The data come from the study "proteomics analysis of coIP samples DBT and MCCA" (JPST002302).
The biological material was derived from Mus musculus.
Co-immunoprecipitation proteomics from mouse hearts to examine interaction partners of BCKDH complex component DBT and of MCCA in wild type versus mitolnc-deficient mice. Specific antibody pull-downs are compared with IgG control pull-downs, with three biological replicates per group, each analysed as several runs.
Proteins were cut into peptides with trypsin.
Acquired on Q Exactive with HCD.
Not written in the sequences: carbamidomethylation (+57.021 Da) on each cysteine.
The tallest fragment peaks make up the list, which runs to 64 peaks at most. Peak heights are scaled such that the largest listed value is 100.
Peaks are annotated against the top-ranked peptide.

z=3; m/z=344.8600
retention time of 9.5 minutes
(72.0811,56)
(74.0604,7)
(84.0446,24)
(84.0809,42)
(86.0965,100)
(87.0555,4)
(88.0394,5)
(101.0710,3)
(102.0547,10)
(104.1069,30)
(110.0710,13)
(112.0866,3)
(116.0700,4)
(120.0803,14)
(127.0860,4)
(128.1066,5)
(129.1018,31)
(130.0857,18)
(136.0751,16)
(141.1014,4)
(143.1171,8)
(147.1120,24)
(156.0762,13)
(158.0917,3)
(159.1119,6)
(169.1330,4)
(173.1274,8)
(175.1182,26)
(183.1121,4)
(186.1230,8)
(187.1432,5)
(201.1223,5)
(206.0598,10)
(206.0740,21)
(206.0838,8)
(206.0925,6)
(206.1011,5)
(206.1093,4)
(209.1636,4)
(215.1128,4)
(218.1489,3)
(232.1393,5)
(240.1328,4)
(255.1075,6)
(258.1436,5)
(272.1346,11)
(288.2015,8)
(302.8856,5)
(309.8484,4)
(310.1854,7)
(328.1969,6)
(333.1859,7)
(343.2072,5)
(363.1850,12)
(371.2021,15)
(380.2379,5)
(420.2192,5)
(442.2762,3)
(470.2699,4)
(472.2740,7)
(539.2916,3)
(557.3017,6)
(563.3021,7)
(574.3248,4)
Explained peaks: 147.11 y1; 74.06 y1++; 363.19 y3; 563.30 y5; 272.13 b2; 371.20 b3; 470.27 b4; 557.30 b5; 129.10 y1-H2O; 130.09 y1-NH3; 258.14 y2-H2O; 255.11 b2-NH3; 539.29 b5-H2O; 88.04 a1; 343.21 a3; 442.28 a4; 72.08 immonium V; 84.04 immonium E-H2O; 84.08 immonium K-NH3; 86.10 immonium L/I; 102.05 immonium E; 112.09 immonium R-NH3
Candidate: DRVVSLSEK, probability 99%
Chemical formula: C43H77N13O16
Precursor mass error: -2.9 ppm
Bond coverage: 6 of 8
Protein: Calsequestrin-2 (Casq2, O09161)
Position in protein: 32-40
Taxon: Mus musculus
Measured neutral mass: 1031.558 Da
Residues the ladder does not order: D1-R2, S7-E8